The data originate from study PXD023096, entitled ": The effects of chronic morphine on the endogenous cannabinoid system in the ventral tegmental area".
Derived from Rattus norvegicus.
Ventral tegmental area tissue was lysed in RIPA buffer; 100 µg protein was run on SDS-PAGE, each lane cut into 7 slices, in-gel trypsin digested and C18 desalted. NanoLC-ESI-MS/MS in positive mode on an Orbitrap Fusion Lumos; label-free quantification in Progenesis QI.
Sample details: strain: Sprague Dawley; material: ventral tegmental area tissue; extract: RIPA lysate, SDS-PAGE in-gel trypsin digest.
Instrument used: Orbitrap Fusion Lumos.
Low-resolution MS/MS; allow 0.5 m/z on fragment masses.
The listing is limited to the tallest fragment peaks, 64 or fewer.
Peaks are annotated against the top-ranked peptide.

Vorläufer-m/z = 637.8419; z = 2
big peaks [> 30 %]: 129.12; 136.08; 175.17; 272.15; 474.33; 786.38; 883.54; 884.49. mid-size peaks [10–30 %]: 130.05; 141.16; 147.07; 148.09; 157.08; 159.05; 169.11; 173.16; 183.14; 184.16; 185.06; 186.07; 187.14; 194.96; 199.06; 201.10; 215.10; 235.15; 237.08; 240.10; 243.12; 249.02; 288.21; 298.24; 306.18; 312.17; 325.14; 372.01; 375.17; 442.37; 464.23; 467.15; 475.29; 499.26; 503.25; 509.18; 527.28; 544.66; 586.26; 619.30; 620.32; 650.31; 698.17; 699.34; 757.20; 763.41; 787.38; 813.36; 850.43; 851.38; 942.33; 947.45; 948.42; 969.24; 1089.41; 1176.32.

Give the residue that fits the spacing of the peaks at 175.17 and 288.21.
A gap of 113.04 fits leucine or isoleucine (L/I), residue mass 113.08.

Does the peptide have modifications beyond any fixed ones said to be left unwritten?
Yes, oxidation on M7.

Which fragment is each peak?
175.17 is y1, 288.21 is y2, 375.17 is y3, 503.25 is y4, 650.31 is y5, 763.41 is y6, 850.43 is y7, 947.45 is y8, 474.33 is y8^2, 215.10 is b2, 157.08 is y1-18, 187.14 is a2, 851.38 is y7 M+1, 948.42 is y8 M+1

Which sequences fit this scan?
VDIPSLM[Oxidation]QSIR (99%)

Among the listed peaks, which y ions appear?
y1, y2, y3, y4, y5, y6, y7 and y8.

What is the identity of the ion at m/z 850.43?
The annotation at m/z 850.43 is y7, which stands for the last 7 residues (SLMQSIR), charge 1+.

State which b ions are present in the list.
b2.